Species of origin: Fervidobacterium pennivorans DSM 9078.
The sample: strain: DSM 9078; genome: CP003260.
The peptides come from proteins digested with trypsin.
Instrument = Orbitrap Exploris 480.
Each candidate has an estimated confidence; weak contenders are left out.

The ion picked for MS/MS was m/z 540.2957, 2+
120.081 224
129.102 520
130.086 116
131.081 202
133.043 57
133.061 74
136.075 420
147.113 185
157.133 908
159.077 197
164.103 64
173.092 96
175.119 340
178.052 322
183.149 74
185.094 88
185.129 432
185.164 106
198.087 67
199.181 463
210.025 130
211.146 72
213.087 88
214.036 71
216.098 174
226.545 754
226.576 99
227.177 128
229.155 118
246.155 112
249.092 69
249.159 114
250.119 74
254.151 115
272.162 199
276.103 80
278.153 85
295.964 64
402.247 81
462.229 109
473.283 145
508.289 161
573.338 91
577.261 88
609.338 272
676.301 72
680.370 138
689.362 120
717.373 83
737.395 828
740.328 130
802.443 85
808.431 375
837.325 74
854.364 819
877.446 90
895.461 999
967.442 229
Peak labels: 175.12 (y1 +R) | 246.16 (y2 +A) | 508.29 (y4 +YV) | 609.34 (y5 +T) | 680.37 (y6 +A) | 737.40 (y7 +G) | 808.43 (y8 +A) | 895.46 (y9 +S) | 185.13 (b2 +AL) | 272.16 (b3 +S) | 877.45 (y9-H2O) | 254.15 (b3-H2O) | 157.13 (a2) | 131.08 (int(SA-CO)) | 159.08 (int(SA)) | 173.09 (int(AT)) | 198.09 (int(SAG-H2O)) | 216.10 (int(SAG)) | 136.08 (immonium Y)
Candidate peptides:
1) ALSAGATYVAR (confidence 99%)
Modifications: none
Intensity explained: 49%
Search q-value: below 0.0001
Precursor neutral mass: 1078.577 Da
Order taken from the database: A1-L2, Y8-V9